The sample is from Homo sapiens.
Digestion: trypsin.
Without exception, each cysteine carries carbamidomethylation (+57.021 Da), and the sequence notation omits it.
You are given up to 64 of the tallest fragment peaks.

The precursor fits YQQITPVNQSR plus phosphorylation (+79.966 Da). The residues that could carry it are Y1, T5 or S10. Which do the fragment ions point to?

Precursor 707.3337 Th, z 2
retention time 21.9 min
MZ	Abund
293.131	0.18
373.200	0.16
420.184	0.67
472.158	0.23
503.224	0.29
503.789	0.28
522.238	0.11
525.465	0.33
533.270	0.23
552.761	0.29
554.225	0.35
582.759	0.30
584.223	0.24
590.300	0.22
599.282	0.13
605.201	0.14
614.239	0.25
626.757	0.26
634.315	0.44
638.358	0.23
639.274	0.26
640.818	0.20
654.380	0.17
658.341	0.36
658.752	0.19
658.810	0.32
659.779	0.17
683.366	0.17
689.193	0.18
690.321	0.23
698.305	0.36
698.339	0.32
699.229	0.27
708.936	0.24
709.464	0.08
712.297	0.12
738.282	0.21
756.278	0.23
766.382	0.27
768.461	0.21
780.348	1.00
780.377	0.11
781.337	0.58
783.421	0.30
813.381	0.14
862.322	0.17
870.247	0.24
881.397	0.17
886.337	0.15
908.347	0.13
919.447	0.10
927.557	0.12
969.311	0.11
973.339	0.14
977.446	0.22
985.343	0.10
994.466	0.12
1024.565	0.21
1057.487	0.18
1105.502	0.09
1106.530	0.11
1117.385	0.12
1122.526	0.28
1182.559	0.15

Compatible with y4 at 584.223, b5 at 634.315 and y6 at 780.348: S10. Not compatible: T5. A modification at S10 accounts for b3 at 420.184, b5 at 634.315 and y6 at 780.348, whereas one at Y1 does not. Site = S10; peptide = YQQITPVNQS(ph)R.

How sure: 99%
Interpreted peaks: 420.184 -> b3, 533.270 -> b4, 552.761 -> y9-H2O²⁺, 584.223 -> y4, 634.315 -> b5, 658.341 -> prec-H3PO4²⁺, 780.348 -> y6, 783.421 -> y7-H3PO4, 881.397 -> y7, 977.446 -> y8-NH3, 994.466 -> y8, 1024.565 -> y9-H3PO4, 1105.502 -> y9-NH3, 1122.526 -> y9